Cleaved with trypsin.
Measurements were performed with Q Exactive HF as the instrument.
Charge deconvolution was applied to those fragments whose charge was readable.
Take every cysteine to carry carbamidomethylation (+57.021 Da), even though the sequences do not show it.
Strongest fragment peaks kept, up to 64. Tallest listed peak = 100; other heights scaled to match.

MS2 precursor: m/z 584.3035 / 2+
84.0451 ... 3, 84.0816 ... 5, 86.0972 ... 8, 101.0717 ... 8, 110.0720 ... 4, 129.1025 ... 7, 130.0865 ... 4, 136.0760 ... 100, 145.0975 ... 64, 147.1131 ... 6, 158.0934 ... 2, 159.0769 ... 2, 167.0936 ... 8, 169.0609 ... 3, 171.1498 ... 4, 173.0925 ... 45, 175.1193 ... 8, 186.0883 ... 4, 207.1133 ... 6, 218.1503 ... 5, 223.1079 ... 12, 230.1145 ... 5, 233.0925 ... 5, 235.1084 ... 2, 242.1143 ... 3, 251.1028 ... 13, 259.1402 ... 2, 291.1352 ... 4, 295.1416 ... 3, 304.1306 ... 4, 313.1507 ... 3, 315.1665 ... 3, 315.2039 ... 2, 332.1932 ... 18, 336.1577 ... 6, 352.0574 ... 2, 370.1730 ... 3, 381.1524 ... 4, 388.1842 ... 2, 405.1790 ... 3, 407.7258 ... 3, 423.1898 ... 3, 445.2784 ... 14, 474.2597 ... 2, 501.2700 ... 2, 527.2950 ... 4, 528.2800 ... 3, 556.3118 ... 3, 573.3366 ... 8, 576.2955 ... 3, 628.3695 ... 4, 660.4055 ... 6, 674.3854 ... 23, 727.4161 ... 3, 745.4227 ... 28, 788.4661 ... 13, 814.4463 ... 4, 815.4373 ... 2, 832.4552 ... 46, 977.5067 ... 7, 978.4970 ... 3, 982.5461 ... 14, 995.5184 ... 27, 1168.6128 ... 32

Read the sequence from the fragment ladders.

In neutral form, the 2+ precursor at m/z 584.3035 has a mass of 1166.592 Da.

In the y series, reading runs from the C-terminus and begins at water plus a proton (19.018):
y1 147.1131: +128.0953 = K
y2 218.1503: +71.0372 = A
y3 332.1932: +114.0429 = N
y4 445.2784: +113.0852 = L/I
y5 573.3366: +128.0582 = Q
y6 674.3854: +101.0488 = T
y7 745.4227: +71.0373 = A
y8 832.4552: +87.0325 = S
y9 995.5184: +163.0632 = Y
The whole peptide (MH+) lies 172.08 above the last y ion, matching a gap that may be A + T (this step gives no order)

b series, read from the N-terminus, beginning at a proton (1.007):
b2 173.0925: +172.0852 = a gap that may be A + T (this step gives no order)
b3 336.1577: +163.0652 = Y
b4 423.1898: +87.0321 = S

Combined: <172.0852>YSATQLNAK. These steps give only the mass of each gap. L is written for L/I.

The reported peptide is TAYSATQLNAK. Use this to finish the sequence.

172.0852 = TA (calculated 172.085)
Calculated mass 1166.593 Da; observed 1166.592 Da.

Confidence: very strong, 99%
Matched peaks:
m/z 84.05: imm(Q-NH3)
m/z 84.08: imm(K-NH3)
m/z 86.10: imm(L/I)
m/z 101.07: imm(Q)
m/z 129.10: y1-H2O
m/z 130.09: y1-NH3
m/z 136.08: imm(Y)
m/z 145.10: a2
m/z 147.11: y1
m/z 158.09: int NA-CO
m/z 159.08: int SA
m/z 173.09: b2
m/z 186.09: int NA
m/z 207.11: int AY-CO
m/z 218.15: y2
m/z 223.11: int YS-CO
m/z 230.11: int TQ
m/z 233.09: int YS-H2O
m/z 235.11: int AY
m/z 251.10: int YS
m/z 315.17: y3-NH3
m/z 332.19: y3
m/z 336.16: b3
m/z 388.18: int SATQ
m/z 405.18: b4-H2O
m/z 407.73: y8-H2O^2
m/z 423.19: b4
m/z 445.28: y4
m/z 556.31: y5-NH3
m/z 573.34: y5
m/z 674.39: y6
m/z 727.42: y7-H2O
m/z 745.42: y7
m/z 814.45: y8-H2O
m/z 832.46: y8
m/z 977.51: y9-H2O
m/z 978.50: y9-NH3
m/z 995.52: y9